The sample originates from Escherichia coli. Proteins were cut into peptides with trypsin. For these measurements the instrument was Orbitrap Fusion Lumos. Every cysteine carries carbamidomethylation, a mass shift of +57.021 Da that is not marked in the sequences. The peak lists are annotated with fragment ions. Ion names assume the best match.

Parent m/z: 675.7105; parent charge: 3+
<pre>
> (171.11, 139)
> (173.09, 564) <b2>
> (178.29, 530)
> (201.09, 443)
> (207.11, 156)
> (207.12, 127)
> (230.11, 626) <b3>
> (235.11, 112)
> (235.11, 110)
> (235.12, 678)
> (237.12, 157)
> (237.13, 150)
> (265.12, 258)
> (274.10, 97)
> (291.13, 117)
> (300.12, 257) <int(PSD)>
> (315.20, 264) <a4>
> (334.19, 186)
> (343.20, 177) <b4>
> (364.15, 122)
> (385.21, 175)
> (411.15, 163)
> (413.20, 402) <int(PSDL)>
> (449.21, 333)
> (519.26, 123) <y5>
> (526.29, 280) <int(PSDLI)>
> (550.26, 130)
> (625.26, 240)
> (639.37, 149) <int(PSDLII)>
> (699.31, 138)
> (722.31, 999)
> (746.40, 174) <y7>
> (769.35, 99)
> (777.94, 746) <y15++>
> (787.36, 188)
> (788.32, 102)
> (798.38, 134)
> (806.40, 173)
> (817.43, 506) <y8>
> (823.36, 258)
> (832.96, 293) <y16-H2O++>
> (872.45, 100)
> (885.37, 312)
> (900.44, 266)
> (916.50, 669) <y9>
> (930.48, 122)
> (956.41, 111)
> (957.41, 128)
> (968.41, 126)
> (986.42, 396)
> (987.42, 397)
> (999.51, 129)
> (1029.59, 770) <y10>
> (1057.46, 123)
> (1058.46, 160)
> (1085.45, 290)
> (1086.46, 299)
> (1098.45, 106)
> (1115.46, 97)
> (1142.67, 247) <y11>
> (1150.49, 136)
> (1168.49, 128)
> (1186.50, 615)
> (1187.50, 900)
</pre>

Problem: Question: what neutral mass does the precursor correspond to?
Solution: The expression (m/z − 1.00728) × 3 evaluates to 2024.110 Da.

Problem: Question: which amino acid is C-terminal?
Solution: It is lysine (K).

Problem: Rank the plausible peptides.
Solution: {"TAGLQPSDLIIVAARPSMGK": "99%"}

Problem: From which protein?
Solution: Replicative DNA helicase DnaB (dnaB, Q8X5V3), residues 218 to 237.